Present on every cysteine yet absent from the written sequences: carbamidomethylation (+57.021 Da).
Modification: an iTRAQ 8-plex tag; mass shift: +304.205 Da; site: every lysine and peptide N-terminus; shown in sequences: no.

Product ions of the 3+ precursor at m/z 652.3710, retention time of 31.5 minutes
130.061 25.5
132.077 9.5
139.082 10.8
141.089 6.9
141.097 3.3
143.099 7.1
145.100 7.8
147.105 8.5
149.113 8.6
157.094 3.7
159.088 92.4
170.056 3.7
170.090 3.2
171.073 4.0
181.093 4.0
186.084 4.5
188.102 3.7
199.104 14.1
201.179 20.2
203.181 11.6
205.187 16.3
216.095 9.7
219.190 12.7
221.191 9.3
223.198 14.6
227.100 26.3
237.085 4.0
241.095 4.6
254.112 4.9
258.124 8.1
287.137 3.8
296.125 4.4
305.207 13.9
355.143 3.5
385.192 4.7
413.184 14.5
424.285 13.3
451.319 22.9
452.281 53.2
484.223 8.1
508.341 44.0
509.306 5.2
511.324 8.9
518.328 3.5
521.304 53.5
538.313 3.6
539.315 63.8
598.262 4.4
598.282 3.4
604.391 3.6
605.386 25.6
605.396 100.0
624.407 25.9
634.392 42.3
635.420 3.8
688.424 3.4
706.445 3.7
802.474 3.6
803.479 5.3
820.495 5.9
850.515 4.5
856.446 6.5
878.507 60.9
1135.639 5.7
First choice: FSIPEWANTPGK 0.99
Elemental formula: C77[13C]14H139N21[15N]2O24
Calculated monoisotopic mass: 1954.0774 Da
Error: +7.1 ppm
Share of listed intensity explained: 55%
Bonds covered: 8 of 11
From protein: Uncharacterized protein (Ahy_A05g023778, A0A445D4D6)
Measured neutral mass: 1954.091 Da
Identified fragments: y3 (605.396) | b2 (539.315) | b5 (878.507) | b2-H2O (521.304) | b1 (452.281) | y2 (508.341) | b3-H2O (634.392) | a3 (624.407) | y1 (451.319) | int PEW (413.184) | a1 (424.285) | a2 (511.324) | int WA (258.124) | int PEWA (484.223) | y5 (820.495) | int PEWAN (598.262) | int ANT (287.137) | y4 (706.445) | y5-H2O (802.474) | y4-H2O (688.424)

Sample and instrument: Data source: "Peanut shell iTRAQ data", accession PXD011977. The specimen is from Arachis hypogaea. Experimental condition: run type: fraction series; material: shell; extract: high-pH reversed-phase peptide fraction; itraq channels: mixed treatment conditions. Peptides were generated by digestion with trypsin. Which instrument? TripleTOF 5600.